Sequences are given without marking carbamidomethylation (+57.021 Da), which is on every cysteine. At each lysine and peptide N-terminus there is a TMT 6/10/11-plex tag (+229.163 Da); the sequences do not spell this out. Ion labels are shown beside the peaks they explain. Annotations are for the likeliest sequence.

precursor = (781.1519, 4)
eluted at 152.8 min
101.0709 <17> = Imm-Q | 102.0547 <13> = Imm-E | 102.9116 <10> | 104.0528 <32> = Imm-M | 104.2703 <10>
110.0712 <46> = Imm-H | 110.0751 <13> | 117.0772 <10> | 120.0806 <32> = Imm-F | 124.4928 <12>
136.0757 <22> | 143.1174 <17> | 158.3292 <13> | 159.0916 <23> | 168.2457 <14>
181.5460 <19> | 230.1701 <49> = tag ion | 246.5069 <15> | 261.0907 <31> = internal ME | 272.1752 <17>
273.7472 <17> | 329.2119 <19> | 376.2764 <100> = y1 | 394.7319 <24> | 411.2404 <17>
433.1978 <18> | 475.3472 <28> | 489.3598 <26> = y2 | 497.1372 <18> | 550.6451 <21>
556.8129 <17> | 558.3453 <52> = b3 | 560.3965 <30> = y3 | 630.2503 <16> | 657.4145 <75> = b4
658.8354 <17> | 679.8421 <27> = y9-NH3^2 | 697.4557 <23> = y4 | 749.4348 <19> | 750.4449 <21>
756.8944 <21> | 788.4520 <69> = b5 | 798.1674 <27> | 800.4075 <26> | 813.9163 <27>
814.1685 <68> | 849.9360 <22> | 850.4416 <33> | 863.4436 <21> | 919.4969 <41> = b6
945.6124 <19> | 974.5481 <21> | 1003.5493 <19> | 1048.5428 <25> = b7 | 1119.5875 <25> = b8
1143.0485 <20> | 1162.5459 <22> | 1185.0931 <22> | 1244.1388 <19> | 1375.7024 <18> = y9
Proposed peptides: {"SQIVMMEASAENILQQDFCHAIK": "99%"}
PTMs: only the fixed ones; Calculated mass: 3120.5812 Da; Error: -0.9 ppm; Matched intensity: 47%; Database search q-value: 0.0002; Source protein: polyribonucleotide nucleotidyltransferase (PNPT1, A0ABI7VQZ0); Position in protein: 208-230; Order not fixed by the main ion series: S1-I3, S9-L14, Q15-C19

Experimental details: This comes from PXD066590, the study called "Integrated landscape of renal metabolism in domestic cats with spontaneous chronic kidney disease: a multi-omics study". The origin of the sample is Felis catus. The sample: material: kidney medulla. Cleavage enzyme: trypsin. What were the spectra measured on? Orbitrap Fusion Lumos.